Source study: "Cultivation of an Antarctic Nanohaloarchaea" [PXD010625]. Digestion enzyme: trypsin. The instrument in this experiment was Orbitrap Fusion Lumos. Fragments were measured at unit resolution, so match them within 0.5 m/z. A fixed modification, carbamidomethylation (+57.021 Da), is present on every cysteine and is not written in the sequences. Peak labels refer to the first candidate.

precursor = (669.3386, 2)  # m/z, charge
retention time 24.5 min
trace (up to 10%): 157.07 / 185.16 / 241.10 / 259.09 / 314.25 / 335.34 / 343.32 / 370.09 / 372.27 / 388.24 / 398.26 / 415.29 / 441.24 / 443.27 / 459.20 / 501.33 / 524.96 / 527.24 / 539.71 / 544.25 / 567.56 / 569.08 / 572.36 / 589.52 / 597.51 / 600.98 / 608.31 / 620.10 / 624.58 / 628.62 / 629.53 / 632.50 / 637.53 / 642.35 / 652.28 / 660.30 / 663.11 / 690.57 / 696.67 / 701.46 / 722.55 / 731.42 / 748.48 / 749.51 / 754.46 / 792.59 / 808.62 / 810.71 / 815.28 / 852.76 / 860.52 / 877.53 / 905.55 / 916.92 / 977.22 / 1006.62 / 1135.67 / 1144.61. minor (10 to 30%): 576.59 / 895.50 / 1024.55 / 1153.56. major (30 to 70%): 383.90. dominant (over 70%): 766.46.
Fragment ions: 185.16 b2 | 314.25 b3 | 343.32 y3 | 383.90 y8++ | 443.27 b4 | 501.33 y5 | 544.25 a5 | 766.46 y8 | 877.53 y9-H2O | 895.50 y9 | 1006.62 y10-H2O | 1024.55 y10 | 1153.56 y11
Sequence: ALEEEPPAGTPAR
Confidence: 99%
Elemental formula: C57H92N16O21 | Mass error: +0.3 ppm | Matched intensity: 59% | Bonds covered: 6 of 12 | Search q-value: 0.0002 | Residues whose order the peaks leave open: A1-L2, P6-A8, G9-T10, P11-R13